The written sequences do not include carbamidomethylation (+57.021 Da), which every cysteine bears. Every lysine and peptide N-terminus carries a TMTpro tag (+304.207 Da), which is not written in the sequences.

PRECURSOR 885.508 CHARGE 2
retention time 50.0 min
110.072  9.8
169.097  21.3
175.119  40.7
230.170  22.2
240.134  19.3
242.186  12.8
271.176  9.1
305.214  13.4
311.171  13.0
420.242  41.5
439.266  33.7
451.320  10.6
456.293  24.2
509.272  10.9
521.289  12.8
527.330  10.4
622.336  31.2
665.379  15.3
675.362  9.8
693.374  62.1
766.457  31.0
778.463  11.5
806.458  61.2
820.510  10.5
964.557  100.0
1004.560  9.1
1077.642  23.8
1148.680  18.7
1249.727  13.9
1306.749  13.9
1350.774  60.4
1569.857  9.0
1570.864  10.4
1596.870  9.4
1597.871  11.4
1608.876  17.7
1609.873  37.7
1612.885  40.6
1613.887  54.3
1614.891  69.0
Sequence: DTTALPTPAAAPAIR
Reliability: high
Also possible: -
Modified residues: only the fixed ones; Intensity explained: 67%; Backbone bonds with an ion: 9 of 14; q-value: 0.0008; Source protein: Isoform 2 of Immortalization up-regulated protein (IMUP, Q9GZP8-2); Protein positions: 68-82; Organism: Homo sapiens; Order not fixed by the main ion series: P6-T7, P8-A10, P12-I14
Annotation:
- y1, 175.119
- y4, 456.293
- y5, 527.330
- y8, 766.457
- y10, 964.557
- y11, 1077.642
- y12, 1148.680
- y13, 1249.727
- y14, 1350.774
- b1, 420.242
- b2, 521.289
- b3, 622.336
- b4, 693.374
- b5, 806.458
- b7, 1004.560
- y2-NH3, 271.176
- y4-NH3, 439.266
- b4-H2O, 675.362
- a4, 665.379
- a5, 778.463
- internal PA, 169.097
- internal PAA, 240.134
- internal PAAA, 311.171
- internal PTPAAA, 509.272
- cleaved tag, 305.214

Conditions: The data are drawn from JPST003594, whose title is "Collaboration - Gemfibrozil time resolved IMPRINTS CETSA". Species: Homo sapiens. Sample details: strain: PC3; fraction: 7. enzyme=trypsin. The mass spectrometer used was Q Exactive, with HCD as the fragmentation method.